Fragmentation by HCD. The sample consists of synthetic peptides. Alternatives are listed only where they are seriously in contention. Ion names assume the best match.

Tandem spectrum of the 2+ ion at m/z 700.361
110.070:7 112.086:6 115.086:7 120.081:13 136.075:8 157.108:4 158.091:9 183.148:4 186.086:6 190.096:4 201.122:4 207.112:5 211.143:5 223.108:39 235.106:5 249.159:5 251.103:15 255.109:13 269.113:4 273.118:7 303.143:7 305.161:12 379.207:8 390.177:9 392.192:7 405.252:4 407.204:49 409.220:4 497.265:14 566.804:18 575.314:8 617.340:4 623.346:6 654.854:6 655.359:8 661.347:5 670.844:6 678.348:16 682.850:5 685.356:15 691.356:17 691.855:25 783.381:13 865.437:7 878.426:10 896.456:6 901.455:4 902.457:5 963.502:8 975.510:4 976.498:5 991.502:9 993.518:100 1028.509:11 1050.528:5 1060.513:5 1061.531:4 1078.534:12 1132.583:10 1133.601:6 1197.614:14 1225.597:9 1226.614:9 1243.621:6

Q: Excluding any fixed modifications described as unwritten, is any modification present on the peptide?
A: Yes. Modification(s): carbamidomethylation on C6.

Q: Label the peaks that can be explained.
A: 112.086 imm(R-17), 120.081 imm(F), 136.075 imm(Y), 157.108 y1-18, 158.091 y1-17, 183.148 int. PL-28, 201.122 int. LS, 207.112 int. SF-28, 211.143 int. PL, 223.108 a2, 235.106 int. SF, 251.103 b2, 305.161 y2-17, 379.207 a3, 390.177 b3-17, 392.192 y6^2, 407.204 b3, 409.220 y3, 497.265 y8^2, 566.804 y9-17^2, 575.314 y9^2, 617.340 b5, 623.346 y5, 691.356 parent-18^2, 691.855 parent-18^2 13C, 783.381 y6, 878.426 b7, 963.502 a8, 975.510 y8-18, 976.498 y8-17, 991.502 b8, 993.518 y8, 1078.534 b9, 1132.583 y9-17, 1197.614 a10, 1225.597 b10

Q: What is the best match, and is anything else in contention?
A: SYRPLC(cam)TLSFR (firm)

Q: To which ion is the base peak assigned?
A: Ion y8 is the peak at m/z 993.518: the last 8 residues (PLCTLSFR), charge 1+.

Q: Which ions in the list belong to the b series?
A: b2, b3, b5, b7, b8, b9 and b10.